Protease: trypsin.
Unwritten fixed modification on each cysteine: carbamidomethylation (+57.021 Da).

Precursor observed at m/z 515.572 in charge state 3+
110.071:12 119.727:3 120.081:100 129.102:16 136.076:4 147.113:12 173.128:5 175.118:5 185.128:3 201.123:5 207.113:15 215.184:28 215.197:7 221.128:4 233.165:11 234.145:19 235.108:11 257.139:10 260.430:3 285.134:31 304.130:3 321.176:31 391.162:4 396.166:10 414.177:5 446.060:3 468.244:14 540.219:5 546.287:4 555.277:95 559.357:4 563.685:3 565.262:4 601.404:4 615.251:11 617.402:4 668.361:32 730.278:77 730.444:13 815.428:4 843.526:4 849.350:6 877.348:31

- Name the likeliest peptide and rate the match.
  HFESGGDFLSFSSK
Certainty: 0.99

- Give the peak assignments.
  110.071,H immonium
120.081,F immonium
129.102,y1-H2O
147.113,y1
173.128,internal LS-CO
201.123,internal LS
207.113,internal SF-CO
234.145,y2
235.108,internal SF
257.139,a2
285.134,b2
321.176,y3
396.166,b3-H2O
414.177,b3
468.244,y4
540.219,b5-H2O
555.277,y5
615.251,b6
668.361,y6
730.278,b7
815.428,y7
849.350,a8
877.348,b8